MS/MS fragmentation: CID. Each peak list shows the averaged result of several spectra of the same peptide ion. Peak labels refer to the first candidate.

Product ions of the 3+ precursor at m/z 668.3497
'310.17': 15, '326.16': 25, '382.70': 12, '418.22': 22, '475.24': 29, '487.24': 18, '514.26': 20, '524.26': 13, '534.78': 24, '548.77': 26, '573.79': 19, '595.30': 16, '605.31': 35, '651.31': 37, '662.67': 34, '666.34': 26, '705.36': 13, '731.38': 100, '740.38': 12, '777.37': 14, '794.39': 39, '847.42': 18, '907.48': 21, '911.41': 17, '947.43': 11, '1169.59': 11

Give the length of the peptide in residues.
The peptide is 17 residues long.

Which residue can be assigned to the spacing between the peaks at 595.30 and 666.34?
Measured gap 71.04 versus residue mass 71.04: a match to alanine (A).

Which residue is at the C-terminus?
K = lysine.

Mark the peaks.
310.17: y2
524.26: y4
595.30: y5
666.34: y6
794.39: y7
907.48: y8
514.26: b4
651.31: b5
326.16: b5++
382.70: b6++
418.22: b7++
475.24: b8++
548.77: b9++
605.31: b10++
740.38: b13++
847.42: b15++
777.37: y7-NH3
731.38: b13-H2O++
662.67: parent-NH3+++

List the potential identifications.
{"RELDHLANFLQAAVDYK": "almost certain, 99%"}

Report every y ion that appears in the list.
y2, y4, y5, y6, y7 and y8.

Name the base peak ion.
The ion at m/z 731.38 is b13-H2O++, corresponding to the first 13 residues (RELDHLANFLQAA), charge 2+ after loss of water.